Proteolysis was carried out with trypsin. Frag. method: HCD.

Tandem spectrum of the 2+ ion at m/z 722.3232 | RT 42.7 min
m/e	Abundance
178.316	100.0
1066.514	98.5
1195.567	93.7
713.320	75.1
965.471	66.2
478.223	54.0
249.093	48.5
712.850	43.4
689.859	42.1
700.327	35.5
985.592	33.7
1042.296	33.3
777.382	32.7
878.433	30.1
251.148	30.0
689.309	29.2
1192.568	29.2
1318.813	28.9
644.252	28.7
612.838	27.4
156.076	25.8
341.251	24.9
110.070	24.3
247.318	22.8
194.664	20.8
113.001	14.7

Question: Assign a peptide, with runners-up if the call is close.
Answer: M[Oxidation]TETSTWLESSR [99%]

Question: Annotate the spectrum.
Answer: {"y4": 478.223, "y6": 777.382, "y7": 878.433, "y8": 965.471, "y9": 1066.514, "y10": 1195.567, "b2": 249.093, "parent-H2O++": 713.320}

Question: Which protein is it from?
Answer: DNA polymerase alpha subunit B (FGENESH: predicted gene_1.15, A0A0K3C3I5, Rhodotorula toruloides), residues 199 to 210; number of other genes with the same peptide: 3.

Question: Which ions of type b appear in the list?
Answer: b2.